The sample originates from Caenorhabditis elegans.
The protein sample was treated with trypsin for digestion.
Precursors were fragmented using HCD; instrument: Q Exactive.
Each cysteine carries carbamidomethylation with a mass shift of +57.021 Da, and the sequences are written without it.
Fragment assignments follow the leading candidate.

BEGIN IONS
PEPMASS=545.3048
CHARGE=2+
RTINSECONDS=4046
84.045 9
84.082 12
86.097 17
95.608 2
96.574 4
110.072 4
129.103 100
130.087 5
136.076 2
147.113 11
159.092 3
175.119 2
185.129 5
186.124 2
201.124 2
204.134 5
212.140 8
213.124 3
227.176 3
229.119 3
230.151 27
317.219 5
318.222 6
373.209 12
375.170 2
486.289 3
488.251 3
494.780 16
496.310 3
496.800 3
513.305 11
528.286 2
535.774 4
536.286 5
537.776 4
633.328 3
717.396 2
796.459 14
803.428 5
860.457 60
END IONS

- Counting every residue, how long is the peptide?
  The peptide has 10 residues.

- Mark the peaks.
  y1 +K at 147.113, y3 +PE at 373.209, y4 +L at 486.289, y5 +M[Oxidation] at 633.328, y7 +GI at 803.428, y8 +G at 860.457, y9++ +K at 494.780, b2 +TK at 230.151, b7 at 717.396, y1-H2O at 129.103, y1-NH3 at 130.087, y8-CH4SO at 796.459, b2-H2O at 212.140, b2-NH3 at 213.124, p-CH4SO++ at 513.305, int KG at 186.124, int GGIM[Oxidation] at 375.170, immonium E-H2O at 84.045, immonium K-NH3 at 84.082, immonium L/I at 86.097

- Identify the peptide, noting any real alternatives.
  TKGGIM[Oxidation]LPEK
ID confidence: 0.99

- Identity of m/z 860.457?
  m/z: 860.457 | Ion: y8 | Description: the last 8 residues (GGIMLPEK), charge 1+

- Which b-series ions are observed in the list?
  b2 and b7.

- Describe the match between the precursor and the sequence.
  From the calculated m/z, 545.3023, an error of +4.6 ppm follows.